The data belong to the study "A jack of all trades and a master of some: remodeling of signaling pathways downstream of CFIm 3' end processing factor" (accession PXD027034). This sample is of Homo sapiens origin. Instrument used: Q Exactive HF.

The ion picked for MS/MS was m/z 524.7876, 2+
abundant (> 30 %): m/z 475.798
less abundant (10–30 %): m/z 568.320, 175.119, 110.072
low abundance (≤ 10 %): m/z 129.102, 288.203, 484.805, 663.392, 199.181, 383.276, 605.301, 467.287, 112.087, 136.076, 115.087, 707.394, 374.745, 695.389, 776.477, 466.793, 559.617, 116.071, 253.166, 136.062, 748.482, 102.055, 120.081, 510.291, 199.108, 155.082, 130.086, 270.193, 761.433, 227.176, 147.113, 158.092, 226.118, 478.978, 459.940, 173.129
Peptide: LLRPNS(+79.97)LR
Est. probability: 0.99
Theoretical neutral mass: 1047.5590 Da; Share of listed intensity explained: 64%; Source protein: MAP kinase-activating death domain protein (MADD, Q8WXG6); Residues: 808-815; Protein's organism: Homo sapiens
Peaks accounted for: 175.119 y1, 288.203 y2, 227.176 b2, 383.276 b3, 158.092 y1-NH3, 270.193 y2-H2O, 568.320 y5-H3PO4, 663.392 b6-H3PO4, 776.477 b7-H3PO4, 199.181 a2, 475.798 prec-H3PO4^2+, 112.087 Imm-R-NH3